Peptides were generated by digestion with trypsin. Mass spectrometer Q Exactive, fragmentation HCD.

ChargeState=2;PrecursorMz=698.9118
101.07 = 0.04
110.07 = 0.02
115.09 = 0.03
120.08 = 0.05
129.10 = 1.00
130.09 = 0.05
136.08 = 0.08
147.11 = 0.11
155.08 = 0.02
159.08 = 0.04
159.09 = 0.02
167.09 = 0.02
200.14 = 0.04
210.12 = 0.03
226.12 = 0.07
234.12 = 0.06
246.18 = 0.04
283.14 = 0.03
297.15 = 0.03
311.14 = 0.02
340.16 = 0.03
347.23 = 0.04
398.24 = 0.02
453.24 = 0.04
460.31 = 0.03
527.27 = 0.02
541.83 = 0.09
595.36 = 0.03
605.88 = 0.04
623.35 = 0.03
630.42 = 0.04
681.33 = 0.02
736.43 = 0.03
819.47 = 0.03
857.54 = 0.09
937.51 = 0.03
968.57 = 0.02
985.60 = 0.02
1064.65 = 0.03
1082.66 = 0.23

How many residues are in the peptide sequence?
Residues: 14.

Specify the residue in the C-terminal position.
That is lysine (K).

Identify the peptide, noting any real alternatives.
  DAKPQGGIGLLTVK	0.99

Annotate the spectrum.
147.11 y1+ +K
246.18 y2+ +V
347.23 y3+ +T
460.31 y4+ +L
630.42 y6+ +GL
857.54 y9+ +GGI
985.60 y10+ +Q
1082.66 y11+ +P
541.83 y11++
605.88 y12++ +K
937.51 b10+
129.10 y1-H2O+
130.09 y1-NH3+
968.57 y10-NH3+
1064.65 y11-H2O+
297.15 b3-H2O+
159.08 a2+
283.14 internal PQG
340.16 internal PQGG
453.24 internal PQGGI
101.07 immonium Q

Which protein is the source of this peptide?
Bifunctional protein GlmU (glmU, P0ACC8), residues 119 to 132.